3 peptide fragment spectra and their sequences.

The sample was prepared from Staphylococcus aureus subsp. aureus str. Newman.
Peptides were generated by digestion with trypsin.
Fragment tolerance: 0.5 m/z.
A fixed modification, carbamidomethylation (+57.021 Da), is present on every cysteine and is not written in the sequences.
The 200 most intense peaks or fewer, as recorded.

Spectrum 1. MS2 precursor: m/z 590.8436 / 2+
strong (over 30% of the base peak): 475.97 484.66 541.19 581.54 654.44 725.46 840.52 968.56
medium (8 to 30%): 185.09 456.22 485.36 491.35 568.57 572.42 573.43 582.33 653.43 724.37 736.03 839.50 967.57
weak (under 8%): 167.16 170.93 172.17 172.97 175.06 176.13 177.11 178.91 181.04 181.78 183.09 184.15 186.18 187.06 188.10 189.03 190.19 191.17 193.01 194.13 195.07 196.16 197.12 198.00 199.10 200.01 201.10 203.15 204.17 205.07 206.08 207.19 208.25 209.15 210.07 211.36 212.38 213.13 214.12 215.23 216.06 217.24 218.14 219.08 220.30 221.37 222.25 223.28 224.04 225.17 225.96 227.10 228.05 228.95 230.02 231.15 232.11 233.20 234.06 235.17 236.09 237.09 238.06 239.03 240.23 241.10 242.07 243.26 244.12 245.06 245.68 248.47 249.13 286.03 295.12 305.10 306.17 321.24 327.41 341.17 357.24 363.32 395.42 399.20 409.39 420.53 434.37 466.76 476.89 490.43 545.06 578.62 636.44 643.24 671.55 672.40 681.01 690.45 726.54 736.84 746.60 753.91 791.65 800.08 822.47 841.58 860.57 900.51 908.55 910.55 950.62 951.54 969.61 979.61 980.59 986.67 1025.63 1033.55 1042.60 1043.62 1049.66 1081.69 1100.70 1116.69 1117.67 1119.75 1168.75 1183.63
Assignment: VLQDAYGLK(+8.01)R(+10.01)
P(correct): 0.99
Mods: a heavy SILAC label on K9 and a heavy SILAC label on R10
Chemical formula: C40[13C]12H87N9[15N]6O15
Calculated mass: 1179.6731 Da
Cleavages seen: 9 of 9
Protein's organism: Staphylococcus aureus
Order taken from the database: none
Marked peaks: 475.97 [y8-18^2], 840.52 [y7], 484.66 [y8^2], 968.56 [y8], 541.19 [y9^2], 581.54 [prec-18^2], 725.46 [y6], 654.44 [y5], 491.35 [y4], 185.09 [y1], 456.22 [b4], 951.54 [y8-17], 341.17 [b3], 213.13 [b2], 969.61 [y8 M+1], 841.58 [y7 M+1], 860.57 [b8], 321.24 [y2], 690.45 [b6], 822.47 [y7-18], 434.37 [y3], 950.62 [y8-18], 726.54 [y6 M+1], 363.32 [y6^2], 1081.69 [y9], 636.44 [y5-18]

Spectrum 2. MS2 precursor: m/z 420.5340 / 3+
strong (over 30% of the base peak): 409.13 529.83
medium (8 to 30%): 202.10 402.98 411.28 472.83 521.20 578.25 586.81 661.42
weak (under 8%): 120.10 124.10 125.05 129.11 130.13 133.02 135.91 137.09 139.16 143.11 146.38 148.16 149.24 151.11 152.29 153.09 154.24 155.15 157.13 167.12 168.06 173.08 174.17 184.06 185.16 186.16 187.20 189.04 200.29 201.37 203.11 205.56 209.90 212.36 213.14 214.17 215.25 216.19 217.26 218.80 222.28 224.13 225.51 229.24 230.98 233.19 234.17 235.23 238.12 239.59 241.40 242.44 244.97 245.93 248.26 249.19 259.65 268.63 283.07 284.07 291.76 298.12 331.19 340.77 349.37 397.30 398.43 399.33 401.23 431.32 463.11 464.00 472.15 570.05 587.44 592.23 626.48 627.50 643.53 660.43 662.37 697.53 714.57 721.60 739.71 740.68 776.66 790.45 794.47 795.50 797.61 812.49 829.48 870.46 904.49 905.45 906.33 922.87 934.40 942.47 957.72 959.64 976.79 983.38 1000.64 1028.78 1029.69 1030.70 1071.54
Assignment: SNNFK(+8.01)DDFEK(+8.01)
P(correct): 0.99
Mods: a heavy SILAC label on K5 and a heavy SILAC label on K10
Chemical formula: C42[13C]12H78N10[15N]4O20
Calculated mass: 1258.5801 Da
Cleavages seen: 6 of 9
Protein's organism: Staphylococcus aureus
Order taken from the database: F8-K10
Marked peaks: 529.83 [y8^2], 586.81 [y9^2], 472.83 [y7^2], 661.42 [y5], 521.20 [y8-18^2 or y8-17^2], 578.25 [y9-18^2 or y9-17^2], 202.10 [b2], 431.32 [y3], 399.33 [y6^2], 185.16 [b2-17], 331.19 [y5^2], 464.00 [y7-18^2], 662.37 [y5 M+1]

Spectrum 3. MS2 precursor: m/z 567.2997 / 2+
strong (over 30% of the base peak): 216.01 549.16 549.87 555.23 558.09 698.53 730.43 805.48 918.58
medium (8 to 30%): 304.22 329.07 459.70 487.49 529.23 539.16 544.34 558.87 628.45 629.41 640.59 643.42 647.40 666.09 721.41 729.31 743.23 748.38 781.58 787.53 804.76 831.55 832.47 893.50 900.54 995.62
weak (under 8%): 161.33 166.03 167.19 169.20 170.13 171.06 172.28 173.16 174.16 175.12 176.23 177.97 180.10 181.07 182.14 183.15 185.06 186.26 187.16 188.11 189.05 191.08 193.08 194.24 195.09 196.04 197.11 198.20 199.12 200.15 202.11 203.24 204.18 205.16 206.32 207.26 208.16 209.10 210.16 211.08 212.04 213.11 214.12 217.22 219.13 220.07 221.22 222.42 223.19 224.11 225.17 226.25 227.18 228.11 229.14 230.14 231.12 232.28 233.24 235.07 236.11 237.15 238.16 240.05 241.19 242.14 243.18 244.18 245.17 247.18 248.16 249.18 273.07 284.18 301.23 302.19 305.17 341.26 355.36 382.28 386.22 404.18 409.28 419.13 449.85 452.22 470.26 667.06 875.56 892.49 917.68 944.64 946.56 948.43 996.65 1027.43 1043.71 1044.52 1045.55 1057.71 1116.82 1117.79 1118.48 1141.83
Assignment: TNIGTEYLSK(+8.01)
P(correct): 0.99
Mods: a heavy SILAC label on K10
Chemical formula: C43[13C]6H80N10[15N]2O18
Calculated mass: 1132.5856 Da
Cleavages seen: 6 of 9
Protein's organism: Staphylococcus aureus
Order taken from the database: T1-N2, E6-Y7, S9-K10
Marked peaks: 558.09 [prec-18^2], 805.48 [y7], 918.58 [y8], 216.01 [b2], 748.38 [y6], 329.07 [b3], 647.40 [y5], 487.49 [b5], 900.54 [y8-18], 459.70 [y8^2], 892.49 [b8], 470.26 [b5-17], 875.56 [b8-17], 242.14 [y2], 301.23 [a3], 386.22 [b4], 355.36 [y3]